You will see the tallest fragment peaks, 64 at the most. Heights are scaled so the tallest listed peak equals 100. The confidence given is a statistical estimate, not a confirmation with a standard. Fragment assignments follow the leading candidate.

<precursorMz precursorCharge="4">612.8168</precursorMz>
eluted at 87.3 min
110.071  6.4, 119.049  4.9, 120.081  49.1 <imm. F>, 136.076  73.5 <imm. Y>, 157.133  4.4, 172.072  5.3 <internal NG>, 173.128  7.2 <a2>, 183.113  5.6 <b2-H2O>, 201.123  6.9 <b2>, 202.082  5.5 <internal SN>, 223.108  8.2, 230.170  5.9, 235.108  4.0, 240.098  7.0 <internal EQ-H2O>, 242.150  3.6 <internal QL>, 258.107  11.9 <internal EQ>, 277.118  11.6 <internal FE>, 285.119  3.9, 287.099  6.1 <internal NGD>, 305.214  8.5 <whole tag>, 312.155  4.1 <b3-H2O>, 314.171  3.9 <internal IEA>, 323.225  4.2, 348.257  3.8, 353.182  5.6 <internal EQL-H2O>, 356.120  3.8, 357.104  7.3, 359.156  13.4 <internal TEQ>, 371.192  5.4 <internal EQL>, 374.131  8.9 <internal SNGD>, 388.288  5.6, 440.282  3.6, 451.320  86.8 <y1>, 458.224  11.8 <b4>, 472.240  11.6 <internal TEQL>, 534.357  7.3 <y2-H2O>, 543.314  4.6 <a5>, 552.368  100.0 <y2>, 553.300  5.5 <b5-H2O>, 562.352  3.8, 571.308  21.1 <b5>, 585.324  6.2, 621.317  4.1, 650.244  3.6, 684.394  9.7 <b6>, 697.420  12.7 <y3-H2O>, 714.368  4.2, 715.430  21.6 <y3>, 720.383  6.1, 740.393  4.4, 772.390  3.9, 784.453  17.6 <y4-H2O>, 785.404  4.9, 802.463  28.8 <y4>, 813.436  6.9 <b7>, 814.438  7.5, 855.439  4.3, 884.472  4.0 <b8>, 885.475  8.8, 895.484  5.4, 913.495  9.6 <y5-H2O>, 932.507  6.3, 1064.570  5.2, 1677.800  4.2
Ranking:
* VTEQLIEAISNGDFESYTK(tmtpro)	secure
PTMs: a TMTpro tag on K19; Precursor mass error: -0.5 ppm; Intensity explained: 80%; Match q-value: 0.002; Protein: Calcium/calmodulin-dependent protein kinase type II subunit alpha (Camk2a, P11275); Protein's organism: Rattus norvegicus; Neutral mass: 2447.238 Da

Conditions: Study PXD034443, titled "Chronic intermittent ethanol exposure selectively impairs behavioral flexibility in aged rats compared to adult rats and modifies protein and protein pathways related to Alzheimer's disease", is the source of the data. Taxon: Rattus norvegicus. Experimental condition: material: hippocampus; time: aged (70 weeks old at start); tmt mix: ethanol gavage and water gavage rats; fraction: 21. The enzyme used for digestion was trypsin. The spectra were recorded on Q Exactive HF.